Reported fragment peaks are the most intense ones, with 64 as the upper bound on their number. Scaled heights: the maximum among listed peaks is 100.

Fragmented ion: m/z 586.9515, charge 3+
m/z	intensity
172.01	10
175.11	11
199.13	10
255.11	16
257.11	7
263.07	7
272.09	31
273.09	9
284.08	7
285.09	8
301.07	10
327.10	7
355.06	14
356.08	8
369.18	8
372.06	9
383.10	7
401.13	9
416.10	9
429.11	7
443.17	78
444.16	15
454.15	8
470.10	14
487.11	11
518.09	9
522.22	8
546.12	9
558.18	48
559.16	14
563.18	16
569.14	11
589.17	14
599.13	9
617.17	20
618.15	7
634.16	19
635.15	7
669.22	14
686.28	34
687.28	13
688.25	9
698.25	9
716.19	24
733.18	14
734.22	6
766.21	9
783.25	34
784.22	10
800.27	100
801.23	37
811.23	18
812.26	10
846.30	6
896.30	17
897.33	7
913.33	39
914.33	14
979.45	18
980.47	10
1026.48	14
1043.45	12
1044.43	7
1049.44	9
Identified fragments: 175.11 is y(1); 272.09 is y(2); 443.17 is y(4); 558.18 is y(5); 686.28 is y(6); 800.27 is y(7); 913.33 is y(8); 1026.48 is y(9); 263.07 is b(2); 634.16 is b(6); 733.18 is b(7); 846.30 is b(8); 255.11 is y(2)-17; 369.18 is y(3)-17; 669.22 is y(6)-17; 783.25 is y(7)-17; 546.12 is b(5)-17; 617.17 is b(6)-17; 716.19 is b(7)-17; 563.18 is b(5) or y(10)^2+; 444.16 is y(4) 13C; 559.16 is y(5) 13C; 618.15 is b(6)-17 13C; 635.15 is b(6) 13C; 734.22 is b(7) 13C; 784.22 is y(7)-17 13C; 801.23 is y(7) 13C; 914.33 is y(8) 13C
Peptide matches:
1. FDDNAAVIINQDGNPR (confidence 0.99)
Formula: C74H115N23O27 | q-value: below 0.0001 | Protein match: Large ribosomal subunit protein uL14 (rplN, Q110B7) | Protein's organism: Trichodesmium erythraeum | Measured neutral mass: 1757.833 Da

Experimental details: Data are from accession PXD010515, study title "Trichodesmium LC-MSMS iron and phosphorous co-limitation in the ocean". The sample material stems from Trichodesmium erythraeum IMS101. The sample: strain: IMS101. Digested with trypsin. Instrument: Orbitrap Fusion. Fragment m/z values are accurate only to about 0.5.